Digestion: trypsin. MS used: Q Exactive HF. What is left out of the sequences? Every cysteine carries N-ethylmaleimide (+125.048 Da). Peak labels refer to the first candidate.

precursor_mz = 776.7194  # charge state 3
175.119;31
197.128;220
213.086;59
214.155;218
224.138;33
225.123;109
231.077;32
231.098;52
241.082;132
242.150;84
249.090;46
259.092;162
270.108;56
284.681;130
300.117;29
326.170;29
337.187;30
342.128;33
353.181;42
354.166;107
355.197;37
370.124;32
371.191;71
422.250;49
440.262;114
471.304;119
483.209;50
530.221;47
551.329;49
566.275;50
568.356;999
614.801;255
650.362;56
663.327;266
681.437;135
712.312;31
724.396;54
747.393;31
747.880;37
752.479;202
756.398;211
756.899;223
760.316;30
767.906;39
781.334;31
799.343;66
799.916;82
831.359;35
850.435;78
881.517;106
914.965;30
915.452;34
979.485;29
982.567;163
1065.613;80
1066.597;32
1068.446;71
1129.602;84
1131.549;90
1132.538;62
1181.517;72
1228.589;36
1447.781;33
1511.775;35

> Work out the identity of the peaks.
213.086 = int. PD, 214.155 = a2, 224.138 = b2-18, 225.123 = b2-17, 231.077 = int. M(+15.99)T-18, 231.098 = int. ET, 241.082 = int. EE-18, 242.150 = b2, 249.090 = int. M(+15.99)T, 259.092 = int. EE, 270.108 = int. PDG, 284.681 = y5(2+), 300.117 = int. SPD, 353.181 = b3-18, 354.166 = b3-17, 371.191 = b3, 422.250 = int. PPAR, 471.304 = y4, 483.209 = b4-17, 551.329 = y5-17, 568.356 = y5, 650.362 = y12(2+), 681.437 = y6, 712.312 = b6-18, 724.396 = y14-64(2+), 747.393 = y14-18(2+), 747.880 = y14-17(2+), 752.479 = y7, 756.398 = y14(2+), 756.899 = y14(2+) iso1, 799.343 = b7-18, 799.916 = y15(2+), 850.435 = y16(2+), 881.517 = y8, 914.965 = y17(2+), 979.485 = y18(2+), 982.567 = y9, 1068.446 = b10-18, 1129.602 = y10, 1181.517 = b11-18, 1447.781 = y14-64, 1511.775 = y14

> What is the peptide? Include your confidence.
QLEEETSPDGIM(+15.99)TEALPPARK 0.99